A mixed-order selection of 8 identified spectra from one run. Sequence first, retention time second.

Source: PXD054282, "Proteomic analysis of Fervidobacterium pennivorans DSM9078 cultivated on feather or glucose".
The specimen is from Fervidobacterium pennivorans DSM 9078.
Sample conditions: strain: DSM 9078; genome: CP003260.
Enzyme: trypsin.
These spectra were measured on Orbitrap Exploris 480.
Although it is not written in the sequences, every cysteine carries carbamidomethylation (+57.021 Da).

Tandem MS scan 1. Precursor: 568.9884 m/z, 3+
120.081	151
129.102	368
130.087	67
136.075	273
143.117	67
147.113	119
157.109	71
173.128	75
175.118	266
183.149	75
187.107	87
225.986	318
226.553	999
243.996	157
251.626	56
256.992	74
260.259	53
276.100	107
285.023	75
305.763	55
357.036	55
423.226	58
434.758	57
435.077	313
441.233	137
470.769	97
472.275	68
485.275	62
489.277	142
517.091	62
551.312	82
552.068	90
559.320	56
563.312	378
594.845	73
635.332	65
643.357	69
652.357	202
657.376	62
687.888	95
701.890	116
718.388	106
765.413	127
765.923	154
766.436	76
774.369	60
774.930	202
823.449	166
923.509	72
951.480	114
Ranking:
1. RLSQLRGEYLSVQR [secure]
Peak labels: 563.312 -> prec-NH3+++ | 136.075 -> imm Y | 175.118 -> y1 | 652.357 -> b11++ | 774.930 -> y13++ | 765.923 -> b13++ | 489.277 -> y4 | 765.413 -> y6 | 701.890 -> b12++ | 951.480 -> y8 | 718.388 -> y12++ | 470.769 -> b8++ | 923.509 -> b8-NH3 | 157.109 -> y1-H2O | 643.357 -> b11-H2O++ | 485.275 -> b4
RT: 35.6 min

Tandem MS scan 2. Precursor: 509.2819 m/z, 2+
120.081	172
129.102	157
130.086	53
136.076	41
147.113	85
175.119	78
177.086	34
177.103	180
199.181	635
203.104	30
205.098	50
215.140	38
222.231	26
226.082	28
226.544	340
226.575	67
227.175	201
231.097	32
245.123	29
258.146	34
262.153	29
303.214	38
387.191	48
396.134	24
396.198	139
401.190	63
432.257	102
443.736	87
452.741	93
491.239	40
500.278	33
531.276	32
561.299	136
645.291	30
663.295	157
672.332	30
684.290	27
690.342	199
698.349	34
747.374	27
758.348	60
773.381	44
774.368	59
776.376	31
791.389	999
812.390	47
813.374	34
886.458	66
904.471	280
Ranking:
1. ILTEEERK [secure]
Peak labels: 791.389 -> y6 | 199.181 -> a2 | 904.471 -> y7 | 227.175 -> b2 | 690.342 -> y5 | 129.102 -> y1-H2O | 396.198 -> y6++ | 561.299 -> y4 | 432.257 -> y3 | 452.741 -> y7++ | 443.736 -> y7-H2O++ | 147.113 -> y1 | 886.458 -> y7-H2O | 774.368 -> y6-NH3 | 130.086 -> y1-NH3 | 387.191 -> y6-H2O++ | 773.381 -> y6-H2O | 303.214 -> y2 | 215.140 -> int. LT | 500.278 -> prec-H2O++ | 231.097 -> int. TE | 203.104 -> int. TE-CO | 672.332 -> y5-H2O
RT: 15.1 min

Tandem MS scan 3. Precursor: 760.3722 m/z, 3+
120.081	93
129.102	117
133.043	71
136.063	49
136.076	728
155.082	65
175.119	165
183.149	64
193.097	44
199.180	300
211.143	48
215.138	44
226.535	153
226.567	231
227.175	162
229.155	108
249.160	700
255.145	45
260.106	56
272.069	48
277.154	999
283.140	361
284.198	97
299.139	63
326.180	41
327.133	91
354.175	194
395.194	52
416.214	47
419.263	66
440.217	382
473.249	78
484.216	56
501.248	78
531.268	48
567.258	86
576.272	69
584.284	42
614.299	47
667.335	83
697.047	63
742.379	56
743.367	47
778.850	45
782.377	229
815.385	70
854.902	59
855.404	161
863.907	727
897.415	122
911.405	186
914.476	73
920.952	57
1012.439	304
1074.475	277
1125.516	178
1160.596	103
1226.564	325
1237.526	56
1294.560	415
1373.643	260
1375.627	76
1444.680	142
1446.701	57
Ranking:
1. IYYIPGQAFTIDDSKSSSMR [secure]
Peak labels: 277.154 -> b2 | 136.076 -> imm Y | 863.907 -> y16++ | 249.160 -> a2 | 440.217 -> b3 | 283.140 -> int. PGQ | 1226.564 -> y11 | 1012.439 -> y9 | 1373.643 -> y12 | 782.377 -> y7 | 354.175 -> int. PGQA | 1125.516 -> y10 | 175.119 -> y1 | 855.404 -> y16-NH3++ | 1444.680 -> y13 | 897.415 -> y8 | 120.081 -> imm F | 327.133 -> int. YY | 567.258 -> y5 | 501.248 -> int. PGQAF | 815.385 -> y15++ | 155.082 -> int. PG | 183.149 -> int. IP-CO | 299.139 -> int. YY-CO | 854.902 -> y16-H2O++ | 211.143 -> int. IP | 215.138 -> int. TI
RT: 71.5 min

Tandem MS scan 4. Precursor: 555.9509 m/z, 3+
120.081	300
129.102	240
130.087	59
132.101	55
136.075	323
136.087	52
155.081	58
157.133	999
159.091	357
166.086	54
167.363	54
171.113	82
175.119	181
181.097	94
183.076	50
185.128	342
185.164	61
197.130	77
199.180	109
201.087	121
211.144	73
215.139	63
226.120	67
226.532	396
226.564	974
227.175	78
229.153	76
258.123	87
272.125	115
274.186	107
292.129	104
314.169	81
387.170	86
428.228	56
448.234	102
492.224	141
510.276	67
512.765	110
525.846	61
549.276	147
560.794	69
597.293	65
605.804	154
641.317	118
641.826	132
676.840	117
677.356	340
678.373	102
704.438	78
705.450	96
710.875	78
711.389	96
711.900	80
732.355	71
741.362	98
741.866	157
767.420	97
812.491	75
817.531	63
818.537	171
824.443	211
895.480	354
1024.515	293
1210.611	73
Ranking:
1. ALEAAWEAFKTWSR [secure]
Peak labels: 157.133 -> a2 | 159.091 -> imm W | 895.480 -> y7 | 185.128 -> b2 | 120.081 -> imm F | 1024.515 -> y8 | 824.443 -> y6 | 175.119 -> y1 | 741.866 -> y12++ 13C | 605.804 -> y9++ | 549.276 -> y4 | 201.087 -> int. EA | 641.317 -> y10++ | 676.840 -> y11++ | 272.125 -> int. EAA | 512.765 -> y8++ | 448.234 -> y3 | 741.362 -> y12++ | 258.123 -> int. AW | 314.169 -> b3 | 1210.611 -> y9 | 732.355 -> y12-H2O++ | 597.293 -> y9-NH3++ | 183.076 -> int. EA-H2O
RT: 84.4 min

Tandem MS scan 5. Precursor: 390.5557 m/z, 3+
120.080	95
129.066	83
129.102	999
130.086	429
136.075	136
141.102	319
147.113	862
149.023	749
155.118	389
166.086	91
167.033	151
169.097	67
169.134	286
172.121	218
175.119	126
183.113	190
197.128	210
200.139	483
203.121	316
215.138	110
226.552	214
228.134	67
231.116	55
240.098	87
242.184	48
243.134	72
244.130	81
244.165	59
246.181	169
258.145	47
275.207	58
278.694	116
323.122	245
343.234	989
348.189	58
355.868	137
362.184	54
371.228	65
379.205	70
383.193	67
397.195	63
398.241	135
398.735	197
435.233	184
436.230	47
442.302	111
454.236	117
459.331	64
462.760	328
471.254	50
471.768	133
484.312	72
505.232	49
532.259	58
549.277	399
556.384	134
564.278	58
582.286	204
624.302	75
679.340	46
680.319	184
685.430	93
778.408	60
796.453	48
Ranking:
1. NLEQDKVPVK [secure]
Peak labels: 129.102 -> y1-H2O | 343.234 -> y3 | 147.113 -> y1 | 200.139 -> a2 | 130.086 -> y1-NH3 | 462.760 -> y8-H2O++ | 172.121 -> y3++ | 398.735 -> y7-NH3++ | 246.181 -> y2 | 398.241 -> y7-H2O++ | 471.768 -> y8++ | 442.302 -> y4 | 685.430 -> y6 | 228.134 -> b2 | 471.254 -> int. QDKV | 796.453 -> y7-NH3
Likely interfering peptide: KEILEPALKK/3 at m/z 390.25, with 258.145 -> b2 | 275.207 -> y2 | 371.228 -> b3 | 459.331 -> y4 | 484.312 -> b4 | 556.384 -> y5
RT: 21.7 min

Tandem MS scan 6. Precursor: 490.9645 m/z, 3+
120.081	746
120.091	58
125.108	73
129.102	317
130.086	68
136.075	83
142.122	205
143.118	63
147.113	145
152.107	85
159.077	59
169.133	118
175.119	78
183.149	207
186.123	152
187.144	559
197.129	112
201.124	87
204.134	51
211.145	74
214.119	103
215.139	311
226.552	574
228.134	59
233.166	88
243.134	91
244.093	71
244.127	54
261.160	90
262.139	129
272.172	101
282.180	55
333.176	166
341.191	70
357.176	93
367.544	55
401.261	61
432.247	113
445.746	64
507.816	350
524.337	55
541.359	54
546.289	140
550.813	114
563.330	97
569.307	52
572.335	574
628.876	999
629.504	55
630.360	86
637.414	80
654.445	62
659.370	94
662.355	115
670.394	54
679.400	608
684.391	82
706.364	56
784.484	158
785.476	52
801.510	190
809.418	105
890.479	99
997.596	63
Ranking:
1. LTLENVFIIRPR [secure]
Peak labels: 628.876 -> y10++ | 120.081 -> imm F | 679.400 -> y11++ | 572.335 -> y9++ | 187.144 -> a2 | 507.816 -> y8++ | 215.139 -> b2 | 801.510 -> y6 | 784.484 -> y6-NH3 | 186.123 -> int. NV-CO | 197.129 -> b2-H2O | 214.119 -> int. NV | 272.172 -> y2 | 563.330 -> y9-H2O++ | 357.176 -> int. LEN | 243.134 -> int. LE | 261.160 -> int. FI | 233.166 -> int. FI-CO | 637.414 -> y5-NH3 | 175.119 -> y1 | 244.093 -> int. EN | 997.596 -> y8-NH3 | 654.445 -> y5 | 401.261 -> y6++ | 524.337 -> y4-NH3 | 541.359 -> y4 | 670.394 -> y11-H2O++
Likely interfering peptide: TGLKDFFLNVADK/3 at m/z 489.93, with 147.113 -> y1 | 159.077 -> b2 | 262.139 -> y2 | 333.176 -> y3 | 432.247 -> y4 | 546.289 -> y5 | 659.370 -> y6 | 662.355 -> b6 | 809.418 -> b7
RT: 79.5 min

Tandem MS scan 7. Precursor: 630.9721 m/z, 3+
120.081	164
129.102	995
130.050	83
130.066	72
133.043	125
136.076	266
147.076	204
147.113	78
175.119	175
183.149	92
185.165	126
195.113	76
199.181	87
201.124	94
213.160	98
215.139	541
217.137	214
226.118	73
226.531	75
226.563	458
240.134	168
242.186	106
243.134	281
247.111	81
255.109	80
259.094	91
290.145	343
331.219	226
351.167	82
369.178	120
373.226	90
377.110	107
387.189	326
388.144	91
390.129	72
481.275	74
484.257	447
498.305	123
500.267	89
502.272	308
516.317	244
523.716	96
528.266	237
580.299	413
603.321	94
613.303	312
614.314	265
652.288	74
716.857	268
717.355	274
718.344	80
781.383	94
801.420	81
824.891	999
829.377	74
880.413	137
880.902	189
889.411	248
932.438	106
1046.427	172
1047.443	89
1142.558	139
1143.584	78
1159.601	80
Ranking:
1. IESECLPITIECDRR [secure]
Peak labels: 824.891 -> y13++ | 215.139 -> a2 | 484.257 -> int. CLPI | 580.299 -> y9++ | 243.134 -> b2 | 717.355 -> y11++ 13C | 716.857 -> y11++ | 889.411 -> y14++ | 331.219 -> y2 | 880.902 -> y14-NH3++ | 175.119 -> y1 | 1142.558 -> y9-NH3 | 880.413 -> y14-H2O++ | 133.043 -> imm C(cam) | 377.110 -> int. SEC | 932.438 -> y7-NH3 | 781.383 -> y12++ | 1159.601 -> y9 | 829.377 -> b7
RT: 56.9 min

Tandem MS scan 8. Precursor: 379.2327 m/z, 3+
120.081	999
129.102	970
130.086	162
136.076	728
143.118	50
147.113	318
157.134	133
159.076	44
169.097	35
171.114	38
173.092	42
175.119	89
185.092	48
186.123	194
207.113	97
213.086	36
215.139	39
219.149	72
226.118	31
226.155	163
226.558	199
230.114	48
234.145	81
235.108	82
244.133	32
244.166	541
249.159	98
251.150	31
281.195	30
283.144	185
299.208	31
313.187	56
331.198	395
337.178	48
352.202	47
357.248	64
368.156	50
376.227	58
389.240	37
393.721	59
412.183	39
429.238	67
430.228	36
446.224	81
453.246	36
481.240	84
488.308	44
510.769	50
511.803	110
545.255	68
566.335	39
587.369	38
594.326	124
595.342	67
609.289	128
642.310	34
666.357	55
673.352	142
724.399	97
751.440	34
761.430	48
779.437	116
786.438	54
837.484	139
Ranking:
1. IGKLETHLPK [secure]
Peak labels: 129.102 -> y1-H2O | 244.166 -> y2 | 147.113 -> y1 | 226.155 -> y2-H2O | 130.086 -> y1-NH3 | 837.484 -> y7 | 779.437 -> b7 | 511.803 -> y9++ | 724.399 -> y6 | 481.240 -> int. LETH | 357.248 -> y3 | 368.156 -> int. ETH | 143.118 -> a2 | 761.430 -> b7-H2O | 171.114 -> b2 | 299.208 -> b3 | 281.195 -> b3-H2O
RT: 23.7 min